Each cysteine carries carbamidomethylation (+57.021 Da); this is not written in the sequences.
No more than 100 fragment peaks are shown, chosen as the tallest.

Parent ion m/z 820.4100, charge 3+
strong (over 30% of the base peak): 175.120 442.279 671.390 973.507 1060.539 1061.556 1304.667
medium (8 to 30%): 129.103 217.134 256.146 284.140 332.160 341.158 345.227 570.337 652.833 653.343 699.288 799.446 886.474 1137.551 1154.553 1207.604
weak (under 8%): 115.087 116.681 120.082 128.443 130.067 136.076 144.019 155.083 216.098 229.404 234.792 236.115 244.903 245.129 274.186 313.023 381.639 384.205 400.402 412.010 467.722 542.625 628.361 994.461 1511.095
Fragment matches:
175.120	y1+
274.186	y2+
345.227	y3+
442.279	y4+
570.337	y5+
671.390	y6+
799.446	y7+
886.474	y8+
973.507	y9+
1060.539	y10+
1207.604	y11+
1304.667	y12+
652.833	y12++
1154.553	b11+
1137.551	b11-NH3+
155.083	int(GP)
216.098	int(SQ)
217.134	int(PF-CO)
245.129	int(PF)
256.146	int(PW-CO)
284.140	int(PW)
332.160	int(PFS)
120.082	immonium F
Candidates:
1) TGKQEAQAGPWPFSSSQTQPAVR selected as M+1: fairly confident
Mods: none
Theoretical neutral mass: 2457.2037 Da
From protein: Disabled homolog 2 (DAB2, P98082)
Residues: 354-376
Observed mass: 2458.208 Da (M+1 peak)

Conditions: Organism(s): Homo sapiens. The peptides result from digestion with trypsin. Precursor fragmentation: HCD.